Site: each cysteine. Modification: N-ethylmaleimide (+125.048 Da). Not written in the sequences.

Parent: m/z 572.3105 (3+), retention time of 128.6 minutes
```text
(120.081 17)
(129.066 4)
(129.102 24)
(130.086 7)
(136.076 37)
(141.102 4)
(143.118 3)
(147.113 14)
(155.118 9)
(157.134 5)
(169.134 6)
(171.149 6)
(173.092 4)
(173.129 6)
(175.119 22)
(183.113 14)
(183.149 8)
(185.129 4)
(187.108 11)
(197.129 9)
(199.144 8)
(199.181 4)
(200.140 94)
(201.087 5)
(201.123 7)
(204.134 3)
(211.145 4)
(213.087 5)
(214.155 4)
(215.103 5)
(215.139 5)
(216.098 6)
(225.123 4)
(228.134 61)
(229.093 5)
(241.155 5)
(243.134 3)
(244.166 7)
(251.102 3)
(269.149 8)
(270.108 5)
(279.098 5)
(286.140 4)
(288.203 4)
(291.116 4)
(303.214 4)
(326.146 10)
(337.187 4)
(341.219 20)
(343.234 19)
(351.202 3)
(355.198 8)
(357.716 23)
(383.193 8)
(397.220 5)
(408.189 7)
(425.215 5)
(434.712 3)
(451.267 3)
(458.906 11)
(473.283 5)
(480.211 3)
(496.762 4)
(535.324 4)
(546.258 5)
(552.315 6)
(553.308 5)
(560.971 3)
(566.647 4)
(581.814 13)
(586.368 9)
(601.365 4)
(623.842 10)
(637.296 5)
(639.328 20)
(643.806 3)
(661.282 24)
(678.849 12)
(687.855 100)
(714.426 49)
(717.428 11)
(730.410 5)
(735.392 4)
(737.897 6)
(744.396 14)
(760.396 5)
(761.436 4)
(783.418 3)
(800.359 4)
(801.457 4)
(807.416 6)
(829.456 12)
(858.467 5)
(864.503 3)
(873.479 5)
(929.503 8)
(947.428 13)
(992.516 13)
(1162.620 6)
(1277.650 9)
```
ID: NILPN[+0.9840]GLYDPNSKIR
Estimated confidence: 99%
Close rivals: none
Molecular formula: C76H123N21O24
Calculated monoisotopic mass: 1713.9050 Da
Measured neutral mass: 1713.910 Da
Marked peaks: y1 at 175.119 | y2 at 288.203 | y6 at 714.426 | y6++ at 357.716 | y7 at 829.456 | y8 at 992.516 | y8++ at 496.762 | y10 at 1162.620 | y10++ at 581.814 | y11 at 1277.650 | y11++ at 639.328 | y12++ at 687.855 | y12+++ at 458.906 | y13++ at 744.396 | b2 at 228.134 | b3 at 341.219 | y12-H2O++ at 678.849 | y13-H2O++ at 735.392 | a2 at 200.140 | LP-CO internal at 183.149 | LP internal at 211.145 | PN[+0.9840] internal at 213.087 | YD-CO internal at 251.102 | PN[+0.9840]G internal at 270.108 | YD internal at 279.098 | N[+0.9840]GL internal at 286.140 | LPN[+0.9840]G internal at 383.193 | PN[+0.9840]GLY internal at 546.258 | PN[+0.9840]GLYD internal at 661.282 | imm. Y at 136.076

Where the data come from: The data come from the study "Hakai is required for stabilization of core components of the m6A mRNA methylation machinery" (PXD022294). The material is from Drosophila melanogaster. Experimental condition: strain: S2R+; material: cells; genotype: control knockdown (lacZ dsRNA). Protein digestion was performed with trypsin. Setup: Q Exactive Plus, HCD.